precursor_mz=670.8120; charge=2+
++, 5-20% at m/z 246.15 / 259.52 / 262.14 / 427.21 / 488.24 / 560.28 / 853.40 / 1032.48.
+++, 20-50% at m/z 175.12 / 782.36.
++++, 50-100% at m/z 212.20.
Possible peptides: {"HRDPFEAPEDK": "90%"}
Modifications: none | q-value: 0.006 | Species: Homo sapiens | Neutral mass: 1339.609 Da | Order not shown by the fragments: H1-E6, P8-E9, D10-K11
Fragment ions: 262.14 [y2 +DK], 488.24 [y4 +PE], 782.36 [b6], 853.40 [b7 +A], 427.21 [b7 2+]

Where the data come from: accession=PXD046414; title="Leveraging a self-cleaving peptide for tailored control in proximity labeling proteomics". Material from Homo sapiens was analysed. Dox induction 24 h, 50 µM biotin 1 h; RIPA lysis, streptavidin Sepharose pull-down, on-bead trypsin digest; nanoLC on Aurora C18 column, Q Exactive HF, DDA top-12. Sample conditions: material: cells; extract: streptavidin pull-down of biotinylated proteins. Digested with trypsin. Note that the instrument was Q Exactive HF. Fragments with a clear isotope pattern were recalculated as singly charged ions.